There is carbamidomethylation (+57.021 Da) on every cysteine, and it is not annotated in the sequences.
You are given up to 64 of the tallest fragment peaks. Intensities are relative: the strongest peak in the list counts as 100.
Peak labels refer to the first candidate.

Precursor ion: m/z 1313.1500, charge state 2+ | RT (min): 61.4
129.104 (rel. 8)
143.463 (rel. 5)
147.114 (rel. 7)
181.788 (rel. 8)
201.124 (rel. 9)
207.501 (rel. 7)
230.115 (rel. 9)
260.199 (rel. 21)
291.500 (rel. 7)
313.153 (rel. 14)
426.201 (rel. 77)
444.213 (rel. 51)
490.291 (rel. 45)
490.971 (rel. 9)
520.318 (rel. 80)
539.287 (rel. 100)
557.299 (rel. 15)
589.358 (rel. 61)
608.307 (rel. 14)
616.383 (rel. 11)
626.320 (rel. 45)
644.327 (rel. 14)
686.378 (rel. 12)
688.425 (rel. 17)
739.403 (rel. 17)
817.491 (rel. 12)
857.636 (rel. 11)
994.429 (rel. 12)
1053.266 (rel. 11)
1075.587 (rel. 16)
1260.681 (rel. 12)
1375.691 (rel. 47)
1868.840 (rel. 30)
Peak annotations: 147.114 [y1+] | 260.199 [y2+] | 490.291 [y4+] | 589.358 [y5+] | 688.425 [y6+] | 1075.587 [y9+] | 1260.681 [y11+] | 1375.691 [y12+] | 444.213 [b4+] | 557.299 [b5+] | 644.327 [b6+] | 129.104 [y1-H2O+] | 426.201 [b4-H2O+] | 539.287 [b5-H2O+] | 626.320 [b6-H2O+] | 739.403 [b7-H2O+] | 201.124 [LS internal] | 230.115 [TQ internal]
Match: [+42.0106]-ATQTLSIDSYQDGQQMQVVTELK, high
Modifications: acetylation on the N-terminus; Elemental formula: C111H181N29O42S; Calculated mass: 2624.2640 Da; Precursor mass error: +8.2 ppm; Matched intensity: 70%; Bond coverage: 11 of 22; Taxon: Homo sapiens; Precursor neutral mass: 2624.285 Da; Residues whose order the peaks leave open: A1-T4, I7-Q11, G13-Q14, Q15-Q17, T20-E21

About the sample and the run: Derived from Homo sapiens. Ion dissociation was performed by HCD.